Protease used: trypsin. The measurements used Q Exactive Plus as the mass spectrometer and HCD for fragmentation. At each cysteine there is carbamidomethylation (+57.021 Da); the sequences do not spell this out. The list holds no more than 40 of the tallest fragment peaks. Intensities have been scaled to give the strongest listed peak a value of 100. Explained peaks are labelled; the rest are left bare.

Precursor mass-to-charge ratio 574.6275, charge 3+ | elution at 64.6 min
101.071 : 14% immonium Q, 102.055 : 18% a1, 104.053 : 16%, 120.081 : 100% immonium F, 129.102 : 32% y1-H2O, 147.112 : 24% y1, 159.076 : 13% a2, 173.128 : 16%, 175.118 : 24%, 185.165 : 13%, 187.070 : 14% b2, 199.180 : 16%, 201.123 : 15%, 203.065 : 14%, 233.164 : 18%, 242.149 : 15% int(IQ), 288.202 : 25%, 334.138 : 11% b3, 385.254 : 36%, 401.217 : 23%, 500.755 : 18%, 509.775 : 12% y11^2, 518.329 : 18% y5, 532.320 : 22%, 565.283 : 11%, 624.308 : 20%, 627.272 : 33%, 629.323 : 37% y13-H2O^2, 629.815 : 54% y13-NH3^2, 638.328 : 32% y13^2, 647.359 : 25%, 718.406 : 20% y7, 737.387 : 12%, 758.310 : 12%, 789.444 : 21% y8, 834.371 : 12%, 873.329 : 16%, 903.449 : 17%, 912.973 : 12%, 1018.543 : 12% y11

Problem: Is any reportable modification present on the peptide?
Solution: The answer is no.

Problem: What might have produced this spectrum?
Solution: EGFIQEGTAAAEGVSKK (99%)

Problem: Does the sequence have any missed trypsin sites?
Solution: 1: after K16.

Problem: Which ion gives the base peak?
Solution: It is immonium F at m/z 120.081: the immonium ion of phenylalanine.